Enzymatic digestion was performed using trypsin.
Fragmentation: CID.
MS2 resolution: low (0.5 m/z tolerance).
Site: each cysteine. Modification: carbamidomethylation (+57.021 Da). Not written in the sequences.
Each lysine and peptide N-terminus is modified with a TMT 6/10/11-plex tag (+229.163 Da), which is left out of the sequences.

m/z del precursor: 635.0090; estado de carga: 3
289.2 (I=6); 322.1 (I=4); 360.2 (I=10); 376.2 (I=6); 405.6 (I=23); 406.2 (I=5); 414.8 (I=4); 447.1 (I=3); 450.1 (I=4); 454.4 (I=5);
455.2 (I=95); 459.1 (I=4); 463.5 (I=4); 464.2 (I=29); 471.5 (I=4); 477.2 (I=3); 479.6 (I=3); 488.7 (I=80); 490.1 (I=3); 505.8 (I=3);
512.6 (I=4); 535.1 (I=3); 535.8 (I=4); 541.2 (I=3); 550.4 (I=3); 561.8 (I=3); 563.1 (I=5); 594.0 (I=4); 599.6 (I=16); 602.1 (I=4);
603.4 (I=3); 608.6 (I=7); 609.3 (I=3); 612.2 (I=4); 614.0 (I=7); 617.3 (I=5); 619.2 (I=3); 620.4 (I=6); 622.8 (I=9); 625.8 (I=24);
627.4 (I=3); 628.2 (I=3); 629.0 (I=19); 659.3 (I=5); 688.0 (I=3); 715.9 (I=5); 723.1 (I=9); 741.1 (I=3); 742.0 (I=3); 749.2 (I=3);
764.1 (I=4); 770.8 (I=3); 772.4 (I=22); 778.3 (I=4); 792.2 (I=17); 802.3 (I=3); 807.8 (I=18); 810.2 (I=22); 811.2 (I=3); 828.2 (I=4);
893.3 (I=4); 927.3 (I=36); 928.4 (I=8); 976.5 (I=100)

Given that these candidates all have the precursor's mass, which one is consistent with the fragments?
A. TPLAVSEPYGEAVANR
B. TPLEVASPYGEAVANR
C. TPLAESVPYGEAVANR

C: TPLAESVPYGEAVANR. b and y ions matched: 10 for A, 10 for B and 12 for C.

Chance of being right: 99%
Fragment ions:
976.5  y(9)
488.7  y(9) 2+
927.3  b(7)
464.2  b(7) 2+
772.4  b(13) 2+
629.0  parent-H2O 3+
807.8  b(14) 2+
360.2  y(3)
723.1  b(12) 2+
622.8  b(10) 2+
928.4  b(7) 13C
289.2  y(2)
659.3  y(6)
459.1  y(4)